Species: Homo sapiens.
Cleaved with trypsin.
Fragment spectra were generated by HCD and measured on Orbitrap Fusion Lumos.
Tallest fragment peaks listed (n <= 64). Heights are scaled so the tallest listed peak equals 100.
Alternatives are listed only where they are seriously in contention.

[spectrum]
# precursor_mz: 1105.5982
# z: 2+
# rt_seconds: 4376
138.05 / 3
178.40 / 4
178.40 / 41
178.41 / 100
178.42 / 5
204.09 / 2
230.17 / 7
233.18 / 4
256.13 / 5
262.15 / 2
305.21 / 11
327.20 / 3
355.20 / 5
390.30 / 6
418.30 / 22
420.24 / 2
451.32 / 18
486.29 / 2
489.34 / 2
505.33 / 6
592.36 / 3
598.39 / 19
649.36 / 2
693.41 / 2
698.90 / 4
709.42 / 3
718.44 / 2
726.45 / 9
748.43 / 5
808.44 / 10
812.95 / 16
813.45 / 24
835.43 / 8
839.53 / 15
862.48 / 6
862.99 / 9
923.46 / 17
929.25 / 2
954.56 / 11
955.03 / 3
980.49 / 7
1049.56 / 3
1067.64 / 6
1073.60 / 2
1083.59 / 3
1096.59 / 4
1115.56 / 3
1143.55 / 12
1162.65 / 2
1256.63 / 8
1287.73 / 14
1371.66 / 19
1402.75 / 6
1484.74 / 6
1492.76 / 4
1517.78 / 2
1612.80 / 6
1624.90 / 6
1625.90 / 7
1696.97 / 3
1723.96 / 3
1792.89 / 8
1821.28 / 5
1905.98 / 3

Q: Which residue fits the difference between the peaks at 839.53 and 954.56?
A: Peak-to-peak difference 115.03; matches aspartate (D), residue mass 115.03.

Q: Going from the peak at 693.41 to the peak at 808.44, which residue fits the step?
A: The spacing of 115.03 matches aspartate (D), whose residue mass is 115.03.

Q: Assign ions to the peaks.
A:
- y1, 451.32
- y2, 598.39
- y3, 726.45
- y4, 839.53
- y5, 954.56
- y6, 1067.64
- y8, 1287.73
- y9, 1402.75
- y10, 1517.78
- y13, 1792.89
- b1, 418.30
- b2, 505.33
- b3, 592.36
- b4, 693.41
- b5, 808.44
- b6, 923.46
- b7, 980.49
- b8, 1143.55
- b9, 1256.63
- b10, 1371.66
- b11, 1484.74
- b12, 1612.80
- y3-17, 709.42
- a1, 390.30
- a8, 1115.56
- prec-18(2+), 1096.59
- tag ion, 305.21

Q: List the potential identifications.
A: [TMTpro]-LSSTDDGYIDLQFK[TMTpro] (confidence 99%)

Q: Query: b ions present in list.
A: b1, b2, b3, b4, b5, b6, b7, b8, b9, b10, b11 and b12.

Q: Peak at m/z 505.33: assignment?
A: m/z: 505.33 | Ion: b2 | Description: the first 2 residues (LS), charge 1+

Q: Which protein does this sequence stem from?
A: Transmembrane protein 230 (TMEM230, Q96A57), residues 22 to 35.